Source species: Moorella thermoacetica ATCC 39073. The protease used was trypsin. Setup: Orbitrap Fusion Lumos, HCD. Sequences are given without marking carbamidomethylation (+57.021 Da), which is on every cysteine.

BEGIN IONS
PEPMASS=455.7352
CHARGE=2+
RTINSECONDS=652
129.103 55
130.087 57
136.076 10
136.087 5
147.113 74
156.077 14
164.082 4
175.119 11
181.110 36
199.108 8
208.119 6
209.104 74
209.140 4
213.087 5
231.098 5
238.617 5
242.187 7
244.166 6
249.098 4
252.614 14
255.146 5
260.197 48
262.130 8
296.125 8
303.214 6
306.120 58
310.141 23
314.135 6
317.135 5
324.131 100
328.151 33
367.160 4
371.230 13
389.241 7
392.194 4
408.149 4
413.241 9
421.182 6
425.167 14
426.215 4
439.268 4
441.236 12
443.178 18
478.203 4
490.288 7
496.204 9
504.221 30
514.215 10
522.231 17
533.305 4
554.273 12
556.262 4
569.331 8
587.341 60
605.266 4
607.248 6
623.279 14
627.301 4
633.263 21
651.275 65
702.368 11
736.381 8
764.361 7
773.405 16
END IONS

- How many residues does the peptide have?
  8 residues in total.

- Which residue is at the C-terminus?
  K (lysine).

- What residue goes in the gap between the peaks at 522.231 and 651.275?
  Subtraction gives 129.044, which matches the residue mass of glutamate (E) (129.043).

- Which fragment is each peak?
  * 129.103 = y1-H2O
* 130.087 = y1-NH3
* 147.113 = y1
* 181.110 = a2
* 199.108 = internal PT
* 209.104 = b2
* 213.087 = internal DP
* 231.098 = internal TE
* 242.187 = y2-H2O
* 252.614 = b5-H2O++
* 260.197 = y2
* 296.125 = internal DPT-H2O
* 306.120 = b3-H2O
* 310.141 = internal PTE-H2O
* 314.135 = internal DPT
* 317.135 = b6-H2O++
* 324.131 = b3
* 328.151 = internal PTE
* 371.230 = y3-H2O
* 389.241 = y3
* 421.182 = b4
* 441.236 = internal PTEI
* 443.178 = internal DPTE
* 490.288 = y4
* 504.221 = b5-H2O
* 522.231 = b5
* 569.331 = y5-H2O
* 587.341 = y5
* 623.279 = a6
* 633.263 = b6-H2O
* 651.275 = b6
* 702.368 = y6
* 764.361 = b7
* 773.405 = y7

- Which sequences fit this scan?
  HADPTEIK - confident